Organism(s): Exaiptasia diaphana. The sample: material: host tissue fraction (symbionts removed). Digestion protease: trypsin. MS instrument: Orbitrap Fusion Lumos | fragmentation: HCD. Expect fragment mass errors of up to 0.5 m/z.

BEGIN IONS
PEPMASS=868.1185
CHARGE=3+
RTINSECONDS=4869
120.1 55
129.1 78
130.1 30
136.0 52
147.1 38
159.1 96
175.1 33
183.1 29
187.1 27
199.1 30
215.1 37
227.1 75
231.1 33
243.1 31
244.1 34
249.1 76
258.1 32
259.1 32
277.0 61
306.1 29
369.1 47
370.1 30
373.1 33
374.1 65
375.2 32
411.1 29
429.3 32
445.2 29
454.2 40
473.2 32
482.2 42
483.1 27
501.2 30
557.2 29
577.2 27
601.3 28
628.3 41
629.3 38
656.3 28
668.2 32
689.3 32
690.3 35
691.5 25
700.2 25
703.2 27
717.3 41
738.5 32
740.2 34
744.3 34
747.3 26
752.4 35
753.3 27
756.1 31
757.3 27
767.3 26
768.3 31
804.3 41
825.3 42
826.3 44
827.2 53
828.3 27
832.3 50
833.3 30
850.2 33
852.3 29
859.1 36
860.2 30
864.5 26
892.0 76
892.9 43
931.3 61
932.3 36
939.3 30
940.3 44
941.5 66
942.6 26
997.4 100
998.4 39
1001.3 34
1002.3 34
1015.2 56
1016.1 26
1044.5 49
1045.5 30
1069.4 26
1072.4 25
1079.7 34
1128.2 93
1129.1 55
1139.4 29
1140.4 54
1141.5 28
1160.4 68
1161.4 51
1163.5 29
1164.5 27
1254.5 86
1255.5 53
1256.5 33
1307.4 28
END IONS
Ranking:
#1 EFAPEFVGVDEKPIIVDVNEEVK	confident
Modified residues: none
Formula: C119H184N26O39
Calculated mass: 2601.3214 Da
Precursor mass error: +4.7 ppm
Matched intensity: 31%
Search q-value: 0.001
Protein: non-specific serine/threonine protein kinase (A0A913YCT5)
Protein positions: 11233-11255
Ions assigned: 120.1: imm. F, 147.1: y1, 249.1: a2, 277.0: b2, 375.2: y3, 445.2: b4, 601.3: y5-NH3, 628.3: y11²⁺ or y17³⁺, 700.2: y6-NH3, 703.2: b6-H2O, 717.3: y6, 825.3: y22³⁺, 832.3: y7, 833.3: y7 13C, 892.0: y16²⁺, 931.3: y8, 932.3: y8 13C, 941.5: y17²⁺, 1015.2: y18²⁺, 1044.5: y9, 1045.5: y9 13C, 1079.7: y19²⁺, 1128.2: y20²⁺, 1163.5: y21²⁺, 1254.5: y11, 1255.5: y11 13C